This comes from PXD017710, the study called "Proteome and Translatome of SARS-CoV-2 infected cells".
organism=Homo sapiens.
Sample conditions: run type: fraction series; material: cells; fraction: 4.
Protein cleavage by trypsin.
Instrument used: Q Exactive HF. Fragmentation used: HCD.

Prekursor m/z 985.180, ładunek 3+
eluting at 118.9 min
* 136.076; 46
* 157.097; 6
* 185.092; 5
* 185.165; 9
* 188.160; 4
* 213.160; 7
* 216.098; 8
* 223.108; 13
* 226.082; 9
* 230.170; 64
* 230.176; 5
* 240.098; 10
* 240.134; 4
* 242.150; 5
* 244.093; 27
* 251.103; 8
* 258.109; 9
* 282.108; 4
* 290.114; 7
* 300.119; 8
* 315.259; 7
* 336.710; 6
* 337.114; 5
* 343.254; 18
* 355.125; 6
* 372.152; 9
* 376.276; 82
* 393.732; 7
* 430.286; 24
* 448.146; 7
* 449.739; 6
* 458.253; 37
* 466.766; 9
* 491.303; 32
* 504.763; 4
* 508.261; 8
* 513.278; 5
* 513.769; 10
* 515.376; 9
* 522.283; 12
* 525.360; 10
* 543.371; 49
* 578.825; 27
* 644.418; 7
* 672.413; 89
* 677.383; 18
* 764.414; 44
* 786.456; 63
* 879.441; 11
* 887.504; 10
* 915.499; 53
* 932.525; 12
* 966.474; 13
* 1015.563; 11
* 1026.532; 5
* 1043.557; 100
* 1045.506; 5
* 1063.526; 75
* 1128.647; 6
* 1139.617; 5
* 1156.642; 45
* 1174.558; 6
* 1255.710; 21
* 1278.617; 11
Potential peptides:
1. [TMT6plex]-ISIENEQLVIGSYSQPSDSWDK[TMT6plex] [0.99]
Modifications: a TMT 6/10/11-plex tag on the N-terminus and a TMT 6/10/11-plex tag on K22 | Chemical formula: C125[13C]8H207N29[15N]2O44 | Intensity explained: 86% | Cleavages seen: 17 of 21 | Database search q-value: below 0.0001 | Protein's organism: Homo sapiens | Neutral mass: 2952.518 Da | Order not fixed by the main ion series: I10-Y13, S14-Q15
Fragment assignments: 376.276 = y1; 491.303 = y2; 677.383 = y3; 764.414 = y4; 879.441 = y5; 966.474 = y6; 1063.526 = y7; 1278.617 = y9; 343.254 = b1; 430.286 = b2; 543.371 = b3; 672.413 = b4; 786.456 = b5; 915.499 = b6; 1043.557 = b7; 1156.642 = b8; 1255.710 = b9; 1045.506 = y7-H2O; 1174.558 = y8-NH3; 525.360 = b3-H2O; 1026.532 = b7-NH3; 1139.617 = b8-NH3; 315.259 = a1; 515.376 = a3; 644.418 = a4; 887.504 = a6; 1015.563 = a7; 1128.647 = a8; 157.097 = int. PS-CO; 185.092 = int. PS; 185.165 = int. LV-CO; 213.160 = int. LV; 216.098 = int. SQ; 223.108 = int. SY-CO; 226.082 = int. EN-H2O; 240.098 = int. EQ-H2O; 242.150 = int. QL; 244.093 = int. EN; 251.103 = int. SY; 258.109 = int. EQ; 282.108 = int. PSD-H2O; 300.119 = int. PSD; 372.152 = int. NEQ; 136.076 = imm Y; 230.170 = intact tag